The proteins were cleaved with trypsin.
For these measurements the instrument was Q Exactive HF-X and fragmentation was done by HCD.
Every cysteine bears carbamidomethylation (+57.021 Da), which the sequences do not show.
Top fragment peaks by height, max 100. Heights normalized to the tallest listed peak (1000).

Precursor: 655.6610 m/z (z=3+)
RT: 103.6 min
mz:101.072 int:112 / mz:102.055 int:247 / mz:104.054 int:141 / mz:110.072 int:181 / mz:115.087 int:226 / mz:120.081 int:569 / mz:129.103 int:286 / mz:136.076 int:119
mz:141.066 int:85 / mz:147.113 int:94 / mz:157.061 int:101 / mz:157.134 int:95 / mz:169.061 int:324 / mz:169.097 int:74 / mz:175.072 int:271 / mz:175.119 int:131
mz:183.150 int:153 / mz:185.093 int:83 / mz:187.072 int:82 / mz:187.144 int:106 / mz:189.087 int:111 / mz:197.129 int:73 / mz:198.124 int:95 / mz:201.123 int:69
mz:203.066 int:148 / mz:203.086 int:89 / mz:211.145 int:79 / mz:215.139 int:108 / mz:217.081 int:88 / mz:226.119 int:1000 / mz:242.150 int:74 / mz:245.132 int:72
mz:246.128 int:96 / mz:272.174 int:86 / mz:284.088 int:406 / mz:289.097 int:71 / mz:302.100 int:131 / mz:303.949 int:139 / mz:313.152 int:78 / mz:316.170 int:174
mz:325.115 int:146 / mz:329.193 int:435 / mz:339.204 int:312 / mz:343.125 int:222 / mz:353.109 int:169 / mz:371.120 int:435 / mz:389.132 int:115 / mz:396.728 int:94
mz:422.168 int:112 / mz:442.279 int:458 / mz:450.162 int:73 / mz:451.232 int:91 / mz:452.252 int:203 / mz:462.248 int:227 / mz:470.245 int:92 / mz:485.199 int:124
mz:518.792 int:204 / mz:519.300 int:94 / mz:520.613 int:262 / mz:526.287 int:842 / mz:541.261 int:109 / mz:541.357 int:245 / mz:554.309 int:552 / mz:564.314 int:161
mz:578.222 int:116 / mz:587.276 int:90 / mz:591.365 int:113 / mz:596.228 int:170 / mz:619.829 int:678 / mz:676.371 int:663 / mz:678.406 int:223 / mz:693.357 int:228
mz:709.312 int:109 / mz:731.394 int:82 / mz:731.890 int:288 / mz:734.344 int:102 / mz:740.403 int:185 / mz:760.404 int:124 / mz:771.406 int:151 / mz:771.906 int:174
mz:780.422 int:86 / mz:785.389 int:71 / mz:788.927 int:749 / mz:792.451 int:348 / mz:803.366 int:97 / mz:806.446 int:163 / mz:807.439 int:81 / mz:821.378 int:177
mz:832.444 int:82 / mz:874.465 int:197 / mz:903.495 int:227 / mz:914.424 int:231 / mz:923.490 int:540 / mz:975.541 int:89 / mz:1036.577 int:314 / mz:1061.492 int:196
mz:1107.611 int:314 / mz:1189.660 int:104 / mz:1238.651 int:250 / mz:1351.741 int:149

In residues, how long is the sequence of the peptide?
Residue count: 18.

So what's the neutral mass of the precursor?
Neutral mass = 3 × (m/z − 1.00728) = 1963.961 Da.

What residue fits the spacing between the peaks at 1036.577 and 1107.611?
The residue mass of alanine (A) is 71.037, which matches the gap of 71.034.

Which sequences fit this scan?
EGDSPQLMAIMNHVLGPR
Confidence: 0.99
Next best: none

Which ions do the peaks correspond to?
101.072: imm(Q); 102.055: a1; 104.054: imm(M); 110.072: imm(H); 169.061: b2-H2O; 175.072: internal-DS-CO; 175.119: y1; 185.093: internal-SP; 187.072: b2; 198.124: internal-PQ-CO; 203.066: internal-DS; 203.086: internal-MA; 226.119: internal-PQ; 242.150: internal-QL; 245.132: internal-LM; 272.174: y2; 284.088: b3-H2O; 302.100: b3; 313.152: internal-SPQ; 316.170: internal-LMA; 329.193: y3; 339.204: internal-PQL; 371.120: b4-H2O; 389.132: b4; 396.728: y7++; 442.279: y4; 462.248: y8++; 470.245: internal-PQLM; 518.792: y9++; 554.309: y10++; 596.228: b6-H2O; 619.829: y11++; 676.371: y12++; 678.406: y6; 709.312: b7-H2O; 731.890: y13-NH3++; 740.403: y13++; 780.422: y14-NH3++; 788.927: y14++; 792.451: y7; 832.444: y15++; 923.490: y8; 1036.577: y9; 1107.611: y10; 1238.651: y11; 1351.741: y12

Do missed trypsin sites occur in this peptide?
None present.